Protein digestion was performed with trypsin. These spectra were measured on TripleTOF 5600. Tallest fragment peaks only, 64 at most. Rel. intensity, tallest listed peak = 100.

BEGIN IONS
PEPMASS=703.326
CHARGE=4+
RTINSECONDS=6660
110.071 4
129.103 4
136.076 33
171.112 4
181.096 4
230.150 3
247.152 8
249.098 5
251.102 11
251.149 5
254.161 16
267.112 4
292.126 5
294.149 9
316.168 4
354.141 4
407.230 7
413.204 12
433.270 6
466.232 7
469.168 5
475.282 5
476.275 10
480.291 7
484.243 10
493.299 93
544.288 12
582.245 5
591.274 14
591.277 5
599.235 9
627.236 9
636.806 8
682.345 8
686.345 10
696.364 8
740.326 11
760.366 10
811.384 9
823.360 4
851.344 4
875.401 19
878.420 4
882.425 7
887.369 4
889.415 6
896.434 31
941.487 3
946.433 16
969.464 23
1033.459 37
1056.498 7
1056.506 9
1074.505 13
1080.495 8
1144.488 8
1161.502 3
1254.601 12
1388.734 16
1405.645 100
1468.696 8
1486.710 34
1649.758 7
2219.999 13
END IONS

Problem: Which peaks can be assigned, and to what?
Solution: y_2 294.149 | y_3 407.230 | y_4 544.288 | y_6 760.366 | y_7 875.401 | y_8 946.433 | y_9 1033.459 | y_10 1161.502 | y_20 2219.999 | b_2 254.161 | b_4 591.277 | b_9 1074.505 | b_11++ 636.806 | b_12++ 686.345 | b_13 1486.710 | b_14 1649.758 | b_15++ 889.415 | y_1-H2O 129.103 | y_2-CH4SO 230.150 | y_4-CH4SO 480.291 | y_6-CH4SO 696.364 | y_8-CH4SO 882.425 | y_9-CH4SO 969.464 | y_10-NH3 1144.488 | b_4-H3PO4 493.299 | b_4-H3PO4++ 247.152 | b_9-H2O 1056.498 | b_11-H2O 1254.601 | b_13-H3PO4 1388.734 | b_13-H2O 1468.696 | parent++ 1405.645 | HL internal 251.149 | YQ internal 292.126 | SEH internal 354.141 | PTVD internal 413.204 | DSEH internal 469.168 | PPSTT internal 484.243 | imm(H) 110.071 | imm(Y) 136.076

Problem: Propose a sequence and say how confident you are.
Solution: RPRT(ph)PPSTTPTVDYQSADSEHLM(ox)K (secure)

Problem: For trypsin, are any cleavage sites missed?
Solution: Yes, 1: after R3.

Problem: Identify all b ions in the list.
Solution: b2, b4, b9, b11, b12, b13, b14 and b15.